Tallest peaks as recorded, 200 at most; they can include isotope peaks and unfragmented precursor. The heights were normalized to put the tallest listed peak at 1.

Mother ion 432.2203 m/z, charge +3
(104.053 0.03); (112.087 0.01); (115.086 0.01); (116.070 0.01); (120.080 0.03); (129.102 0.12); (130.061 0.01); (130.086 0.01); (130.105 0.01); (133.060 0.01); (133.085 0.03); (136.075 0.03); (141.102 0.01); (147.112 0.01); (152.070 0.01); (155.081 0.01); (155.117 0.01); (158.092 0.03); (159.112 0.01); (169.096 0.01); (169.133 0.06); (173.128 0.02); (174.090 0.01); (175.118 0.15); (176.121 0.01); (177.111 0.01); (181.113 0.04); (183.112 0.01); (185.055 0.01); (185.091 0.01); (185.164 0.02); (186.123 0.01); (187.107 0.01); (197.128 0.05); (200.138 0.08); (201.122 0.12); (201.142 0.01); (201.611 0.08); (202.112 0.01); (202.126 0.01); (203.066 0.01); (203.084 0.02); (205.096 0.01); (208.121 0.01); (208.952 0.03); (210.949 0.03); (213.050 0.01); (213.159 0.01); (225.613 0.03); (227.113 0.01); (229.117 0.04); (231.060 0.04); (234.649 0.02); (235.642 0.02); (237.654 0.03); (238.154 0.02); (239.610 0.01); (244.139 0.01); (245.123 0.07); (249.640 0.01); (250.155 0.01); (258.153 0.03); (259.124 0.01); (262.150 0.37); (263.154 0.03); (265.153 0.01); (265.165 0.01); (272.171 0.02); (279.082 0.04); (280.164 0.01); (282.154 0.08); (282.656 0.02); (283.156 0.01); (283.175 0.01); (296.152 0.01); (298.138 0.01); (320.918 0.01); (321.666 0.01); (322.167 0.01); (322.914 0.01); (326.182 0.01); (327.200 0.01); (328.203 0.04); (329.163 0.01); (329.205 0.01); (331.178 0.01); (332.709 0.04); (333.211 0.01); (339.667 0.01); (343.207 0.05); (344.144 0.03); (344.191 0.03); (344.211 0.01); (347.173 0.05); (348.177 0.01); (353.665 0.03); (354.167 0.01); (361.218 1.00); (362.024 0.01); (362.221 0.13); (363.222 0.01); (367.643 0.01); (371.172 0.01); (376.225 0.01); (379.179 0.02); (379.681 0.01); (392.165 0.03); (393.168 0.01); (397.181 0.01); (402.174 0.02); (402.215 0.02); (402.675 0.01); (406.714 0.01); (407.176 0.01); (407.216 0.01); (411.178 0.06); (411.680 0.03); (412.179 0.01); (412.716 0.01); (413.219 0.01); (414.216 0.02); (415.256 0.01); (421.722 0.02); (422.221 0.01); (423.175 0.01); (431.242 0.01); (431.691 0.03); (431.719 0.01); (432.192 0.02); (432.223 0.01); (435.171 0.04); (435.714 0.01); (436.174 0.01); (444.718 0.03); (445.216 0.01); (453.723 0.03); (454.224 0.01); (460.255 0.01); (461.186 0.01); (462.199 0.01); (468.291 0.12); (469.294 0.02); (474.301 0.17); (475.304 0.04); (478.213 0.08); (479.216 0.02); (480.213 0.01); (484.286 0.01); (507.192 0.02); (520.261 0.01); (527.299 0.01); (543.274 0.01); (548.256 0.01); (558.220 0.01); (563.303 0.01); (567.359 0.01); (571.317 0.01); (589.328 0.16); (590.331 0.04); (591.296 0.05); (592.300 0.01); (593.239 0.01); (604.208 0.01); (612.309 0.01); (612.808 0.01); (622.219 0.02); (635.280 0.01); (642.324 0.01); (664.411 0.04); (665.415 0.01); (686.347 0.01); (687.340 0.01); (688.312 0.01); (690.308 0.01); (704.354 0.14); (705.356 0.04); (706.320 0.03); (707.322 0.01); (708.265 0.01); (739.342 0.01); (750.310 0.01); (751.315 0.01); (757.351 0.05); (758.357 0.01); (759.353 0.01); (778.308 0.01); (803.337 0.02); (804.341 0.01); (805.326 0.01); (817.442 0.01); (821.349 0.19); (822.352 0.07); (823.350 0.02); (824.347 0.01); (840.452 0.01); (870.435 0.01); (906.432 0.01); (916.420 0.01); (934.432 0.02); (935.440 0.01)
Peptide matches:
* AKM[Oxidation]MLDDIVSR [95%]
Chemical formula: C53H95N15O18S2
Precursor error: -2.3 ppm
Intensity explained: 69%
Protein's organism: Homo sapiens
Residues whose order the peaks leave open: none
Fragment annotation: 361.22 -> y3+ | 262.15 -> y2+ | 821.35 -> b7+ | 474.30 -> y4+ | 589.33 -> y5+ | 175.12 -> y1+ | 704.35 -> y6+ | 362.22 -> y3+ isotope | 201.12 -> LD-CO internal | 478.21 -> b4+ | 200.14 -> b2+ | 822.35 -> b7+ isotope | 245.12 -> y2-NH3+ | 411.18 -> b7++ | 757.35 -> b7-CH4SO+ | 347.17 -> b3+ | 591.30 -> b5+ | 343.21 -> y3-H2O+ | 229.12 -> LD internal | 705.36 -> y6+ isotope | 231.06 -> DD internal | 475.30 -> y4+ isotope | 181.11 -> y3++ | 590.33 -> y5+ isotope | 279.08 -> M[Oxidation]M internal | 706.32 -> b6+ | 104.05 -> immonium M | 353.67 -> b6++ | 263.15 -> y2+ isotope | 392.17 -> M[Oxidation]ML internal | 344.14 -> LDD internal | 237.65 -> y4++ | 344.19 -> y3-NH3+ | 411.68 -> b7++ isotope | 158.09 -> y1-NH3+ | 823.35 -> b7+ 2nd isotope | 803.34 -> b7-H2O+ | 479.22 -> b4+ isotope | 185.16 -> IV-CO internal | 507.19 -> M[Oxidation]MLD internal | 402.17 -> b7-H2O++ | 934.43 -> b8+ | 238.15 -> y4++ isotope | 414.22 -> b4-CH4SO+ | 363.22 -> y3+ 2nd isotope | 686.35 -> y6-H2O+ | 592.30 -> b5+ isotope | 527.30 -> b5-CH4SO+ | 642.32 -> b6-CH4SO+ | 758.36 -> b7-CH4SO+ isotope | 187.11 -> VS internal | 707.32 -> b6+ isotope | 283.18 -> b3-CH4SO+ | 548.26 -> y9++ | 804.34 -> b7-H2O+ isotope | 213.16 -> IV internal | 817.44 -> y7+ | 563.30 -> a5+ | 203.07 -> DD-CO internal | 183.11 -> b2-NH3+ | 112.09 -> immonium R-NH3 | 174.09 -> b3++ | 244.14 -> y2-H2O+ | 176.12 -> y1+ isotope | 935.44 -> b8+ isotope | 688.31 -> b6-H2O+ | 612.31 -> y10++ | 159.11 -> VS-CO internal | 412.18 -> b7++ 2nd isotope | 612.81 -> y10++ isotope | 239.61 -> b4++ | 520.26 -> KM[Oxidation]ML internal | 354.17 -> b6++ isotope | 348.18 -> b3+ isotope | 916.42 -> b8-H2O+ | 329.16 -> b3-H2O+ | 870.44 -> b8-CH4SO+ | 169.10 -> VS-H2O internal | 296.15 -> b5++ | 402.68 -> b7-H2O++ isotope | 461.19 -> b4-NH3+ | 201.14 -> b2+ isotope | 571.32 -> y5-H2O+ | 906.43 -> a8+ | 407.18 -> KM[Oxidation]M internal | 344.21 -> y3-H2O+ isotope | 393.17 -> M[Oxidation]ML internal isotope | 824.35 -> b7+ 3rd isotope

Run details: Organism: Homo sapiens. Recorded for this sample: strain: K562; material: nuclei; treatment: UV crosslinking; dose: 0.4 J/cm2 UVC; extract: serial poly(A) RNA interactome capture; method: nanoLC-MS/MS Q Exactive Plus, data-dependent; fraction: strong anion exchange pH 11. The proteins underwent trypsin digestion. The method of fragmentation was HCD.